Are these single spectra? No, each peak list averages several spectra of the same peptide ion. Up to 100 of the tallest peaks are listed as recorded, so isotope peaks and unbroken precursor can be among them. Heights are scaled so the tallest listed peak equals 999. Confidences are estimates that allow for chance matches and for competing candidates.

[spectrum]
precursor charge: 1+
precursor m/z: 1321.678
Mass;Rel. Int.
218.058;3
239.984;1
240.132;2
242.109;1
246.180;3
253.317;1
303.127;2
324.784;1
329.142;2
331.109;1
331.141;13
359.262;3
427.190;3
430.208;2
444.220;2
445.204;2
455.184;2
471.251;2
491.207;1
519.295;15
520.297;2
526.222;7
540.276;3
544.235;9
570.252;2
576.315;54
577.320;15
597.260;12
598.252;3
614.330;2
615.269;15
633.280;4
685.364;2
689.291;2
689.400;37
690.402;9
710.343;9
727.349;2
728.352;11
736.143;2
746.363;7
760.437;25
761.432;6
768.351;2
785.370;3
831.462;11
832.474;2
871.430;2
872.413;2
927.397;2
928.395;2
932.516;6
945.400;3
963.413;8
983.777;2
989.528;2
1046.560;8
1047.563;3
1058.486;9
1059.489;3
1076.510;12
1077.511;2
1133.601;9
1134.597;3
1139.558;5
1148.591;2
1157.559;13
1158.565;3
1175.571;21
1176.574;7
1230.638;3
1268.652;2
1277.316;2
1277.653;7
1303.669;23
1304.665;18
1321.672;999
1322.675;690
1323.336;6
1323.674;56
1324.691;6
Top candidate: STSGGTAALGC[Carbamidomethyl]LVK
Probability: 0.99
Mods: carbamidomethylation on C11
Formula: C54H96N16O20S
Matched intensity: 95%
Cleavages seen: 12 of 13
Order not shown by the fragments: S1-T2
Fragment assignments:
- 218.058: internal GC[Carbamidomethyl]
- 246.180: y2
- 303.127: internal TSGG
- 331.141: internal LGC[Carbamidomethyl]
- 359.262: y3
- 430.208: internal GC[Carbamidomethyl]LV
- 444.220: internal LGC[Carbamidomethyl]L
- 491.207: b6
- 519.295: y4
- 520.297: y4 13C
- 544.235: b7-H2O
- 576.315: y5
- 577.320: y5 13C
- 615.269: b8-H2O
- 633.280: b8
- 689.400: y6
- 690.402: y6 13C
- 728.352: b9-H2O
- 746.363: b9
- 760.437: y7
- 761.432: y7 13C
- 785.370: b10-H2O
- 831.462: y8
- 832.474: y8 13C
- 932.516: y9
- 945.400: b11-H2O
- 963.413: b11
- 989.528: y10
- 1046.560: y11
- 1047.563: y11 13C
- 1058.486: b12-H2O
- 1059.489: b12-H2O 13C
- 1076.510: b12
- 1077.511: b12 13C
- 1133.601: y12
- 1134.597: y12 13C
- 1157.559: b13-H2O
- 1158.565: b13-H2O 13C
- 1175.571: b13
- 1176.574: b13 13C
- 1303.669: parent-H2O
- 1304.665: parent-H2O 13C
- 1321.672: parent
- 1322.675: parent 13C
- 1323.674: parent 13C2
- 1324.691: parent 13C3

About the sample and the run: Fragmentation type: HCD.